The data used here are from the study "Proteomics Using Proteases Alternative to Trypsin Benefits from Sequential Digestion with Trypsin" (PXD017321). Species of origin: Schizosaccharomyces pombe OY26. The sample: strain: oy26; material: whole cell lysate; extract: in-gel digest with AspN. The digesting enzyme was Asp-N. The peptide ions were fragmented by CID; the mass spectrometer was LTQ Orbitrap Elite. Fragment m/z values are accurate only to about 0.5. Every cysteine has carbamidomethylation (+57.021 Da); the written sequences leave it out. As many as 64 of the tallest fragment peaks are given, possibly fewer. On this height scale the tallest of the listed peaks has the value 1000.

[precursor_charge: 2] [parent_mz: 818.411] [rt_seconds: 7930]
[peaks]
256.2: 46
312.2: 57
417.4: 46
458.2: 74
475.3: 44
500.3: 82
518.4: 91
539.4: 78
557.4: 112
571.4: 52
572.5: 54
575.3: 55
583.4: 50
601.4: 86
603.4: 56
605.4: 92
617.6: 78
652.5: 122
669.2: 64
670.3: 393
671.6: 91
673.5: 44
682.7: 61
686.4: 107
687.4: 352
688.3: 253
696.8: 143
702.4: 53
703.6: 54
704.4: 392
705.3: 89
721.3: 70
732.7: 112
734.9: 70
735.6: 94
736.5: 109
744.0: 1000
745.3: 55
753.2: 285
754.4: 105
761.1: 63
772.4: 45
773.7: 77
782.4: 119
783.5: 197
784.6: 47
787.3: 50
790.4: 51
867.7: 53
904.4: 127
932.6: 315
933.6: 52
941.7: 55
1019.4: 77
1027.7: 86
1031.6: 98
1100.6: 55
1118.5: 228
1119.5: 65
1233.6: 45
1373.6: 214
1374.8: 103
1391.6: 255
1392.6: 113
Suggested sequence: DTLQM[+15.9949]VISDVDGTLL
Confidence in the match: 0.99
Mods: oxidation on M5
Elemental formula: C69H118N16O27S
Calculated mass: 1634.8073 Da
Explained intensity: 42%
Bond coverage: 8 of 14
Protein's organism: Schizosaccharomyces pombe
Precursor neutral mass: 1634.807 Da
Residues the ladder does not order: D1-Q4, I7-S8, G12-T13
Identified fragments: 704.4 (b6) | 687.4 (b6-NH3) | 932.6 (y9) | 1391.6 (b13) | 1118.5 (b10) | 1373.6 (b13-H2O) | 904.4 (b8) | 1392.6 (b13 M+1) | 732.7 (y7) | 686.4 (b6-H2O) | 1374.8 (b13-H2O M+1) | 1031.6 (y10) | 605.4 (b5) | 518.4 (y5) | 705.3 (b6 M+1) | 500.3 (y5-H2O) | 617.6 (y6) | 1019.4 (b9) | 458.2 (b4) | 1119.5 (b10 M+1) | 312.2 (b3-H2O) | 1100.6 (b10-H2O) | 933.6 (y9 M+1) | 1233.6 (b11)